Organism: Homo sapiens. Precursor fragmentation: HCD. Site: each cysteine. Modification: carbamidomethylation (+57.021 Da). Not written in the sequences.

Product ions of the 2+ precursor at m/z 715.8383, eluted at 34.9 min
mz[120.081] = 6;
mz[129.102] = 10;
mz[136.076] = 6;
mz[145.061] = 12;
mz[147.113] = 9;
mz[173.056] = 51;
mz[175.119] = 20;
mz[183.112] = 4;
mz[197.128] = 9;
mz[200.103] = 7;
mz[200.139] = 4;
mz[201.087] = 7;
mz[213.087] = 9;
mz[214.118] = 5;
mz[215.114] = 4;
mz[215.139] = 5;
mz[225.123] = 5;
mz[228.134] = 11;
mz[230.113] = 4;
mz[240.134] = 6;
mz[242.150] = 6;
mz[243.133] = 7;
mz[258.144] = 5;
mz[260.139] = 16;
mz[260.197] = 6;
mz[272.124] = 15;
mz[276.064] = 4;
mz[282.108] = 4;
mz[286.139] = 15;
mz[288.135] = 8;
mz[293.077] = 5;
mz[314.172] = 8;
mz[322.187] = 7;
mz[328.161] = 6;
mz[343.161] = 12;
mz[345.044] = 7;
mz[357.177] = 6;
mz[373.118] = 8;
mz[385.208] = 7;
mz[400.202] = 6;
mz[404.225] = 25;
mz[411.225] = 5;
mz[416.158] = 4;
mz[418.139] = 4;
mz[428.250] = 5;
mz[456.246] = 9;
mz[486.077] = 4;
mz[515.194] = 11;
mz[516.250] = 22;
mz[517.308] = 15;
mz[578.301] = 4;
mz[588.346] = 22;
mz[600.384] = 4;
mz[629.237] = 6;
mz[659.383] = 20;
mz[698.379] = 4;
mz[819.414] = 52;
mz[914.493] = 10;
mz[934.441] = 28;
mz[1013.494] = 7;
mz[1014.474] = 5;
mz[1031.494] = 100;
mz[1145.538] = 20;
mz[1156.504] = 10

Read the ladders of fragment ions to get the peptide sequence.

From precursor m/z 715.8383 and charge 2+, the neutral mass comes to 1429.662 Da.

Here is the y series, read from the C-terminus and starting from water plus a proton (19.018):
y1 175.119: +156.101 = R
y3 404.225: +229.106 = possibly Q + T (order not shown)
y4 517.308: +113.083 = L/I
y5 588.346: +71.038 = A
y6 659.383: +71.037 = A
y7 819.414: +160.031 = C(+57.02)
y8 934.441: +115.027 = D
y9 1031.494: +97.053 = P
y10 1145.538: +114.044 = N
Last y -> MH+ (whole peptide): 285.13 = possibly E + R, or V + W (order not shown)

Take a proton (1.007) as the start and read the b series from the N-terminus:
b? 173.056: +172.049 = possibly D + G (order not shown)
b? 286.139: +113.083 = L/I

What the steps support is <gap 172.049>LNPDCAAL<gap 229.106>R; they leave the rest open. L is written for L/I.

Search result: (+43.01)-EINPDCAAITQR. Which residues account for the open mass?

(+43.01)-E accounts for the 172.049 gap (calc. 172.048).
TQ accounts for the 229.106 gap (calc. 229.106).
Its calculated mass is 1429.662 Da, and the precursor gives 1429.662.

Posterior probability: 99%
Assigned peaks:
mz,ion
175.119,y1
404.225,y3
517.308,y4
588.346,y5
659.383,y6
819.414,y7
934.441,y8
1031.494,y9
516.250,y9++
1145.538,y10
173.056,b1
286.139,b2
1014.474,y9-NH3
145.061,a1
258.144,a2
197.128,int. IT-H2O
200.139,int. IN-CO
213.087,int. PD
215.139,int. IT
228.134,int. IN
230.113,int. TQ
276.064,int. DC
373.118,int. PDC
418.139,int. DCAA
515.194,int. PDCAA